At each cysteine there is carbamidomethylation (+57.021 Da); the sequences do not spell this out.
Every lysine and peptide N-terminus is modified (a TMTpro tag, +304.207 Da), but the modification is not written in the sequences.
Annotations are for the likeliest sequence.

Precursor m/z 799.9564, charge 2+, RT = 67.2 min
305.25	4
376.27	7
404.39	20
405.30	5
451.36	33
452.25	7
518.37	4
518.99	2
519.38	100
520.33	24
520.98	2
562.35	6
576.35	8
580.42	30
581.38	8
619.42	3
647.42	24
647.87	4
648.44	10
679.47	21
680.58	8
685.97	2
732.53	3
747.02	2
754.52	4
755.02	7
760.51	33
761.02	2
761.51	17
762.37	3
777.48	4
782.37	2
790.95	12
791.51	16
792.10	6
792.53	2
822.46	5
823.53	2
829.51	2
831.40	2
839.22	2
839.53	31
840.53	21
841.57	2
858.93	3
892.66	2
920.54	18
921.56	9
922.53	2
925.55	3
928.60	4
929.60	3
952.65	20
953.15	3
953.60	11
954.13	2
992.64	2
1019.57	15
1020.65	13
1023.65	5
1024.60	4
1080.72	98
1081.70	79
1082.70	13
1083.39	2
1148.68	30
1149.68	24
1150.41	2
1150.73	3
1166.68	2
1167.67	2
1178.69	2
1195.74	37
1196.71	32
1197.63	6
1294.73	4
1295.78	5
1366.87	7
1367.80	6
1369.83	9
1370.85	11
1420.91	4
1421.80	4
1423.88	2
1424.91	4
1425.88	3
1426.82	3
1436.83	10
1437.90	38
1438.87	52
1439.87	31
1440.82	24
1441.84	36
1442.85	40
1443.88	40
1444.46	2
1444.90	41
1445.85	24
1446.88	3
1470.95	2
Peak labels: 451.36 y1+ | 580.42 y2+ | 679.47 y3+ | 839.53 y4+ | 952.65 y5+ | 1023.65 y6+ | 1080.72 y7+ | 1195.74 y8+ | 404.39 b1+ | 519.38 b2+ | 576.35 b3+ | 647.42 b4+ | 760.51 b5+ | 920.54 b6+ | 1019.57 b7+ | 1148.68 b8+ | 562.35 y2-H2O+ | 822.46 y4-NH3+ | 1178.69 y8-NH3+ | 376.27 a1+ | 619.42 a4+ | 732.53 a5+ | 790.95 prec-H2O++ | 405.30 b1+ isotope | 452.25 y1+ isotope | 520.33 b2+ isotope | 581.38 y2+ isotope | 680.58 y3+ isotope | 823.53 y4-NH3+ isotope | 840.53 y4+ isotope | 921.56 b6+ isotope | 1081.70 y7+ isotope | 1149.68 b8+ isotope | 1196.71 y8+ isotope
Proposed peptides: {"VDGALCVEK": "almost certain"}
Elemental formula: C57[13C]14H121N13[15N]4O21S
Error: -0.8 ppm
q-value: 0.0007
Measured neutral mass: 1597.898 Da

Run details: Organism of origin: Macaca mulatta. Experimental condition: run type: fraction series; material: seminal fluid; mixed conditions: pre-THC, moderate THC, heavy THC and post-discontinuation samples plus pooled reference. Enzymatic digestion was performed using trypsin. The instrument in this experiment was Orbitrap Fusion. Fragment m/z values are accurate only to about 0.5.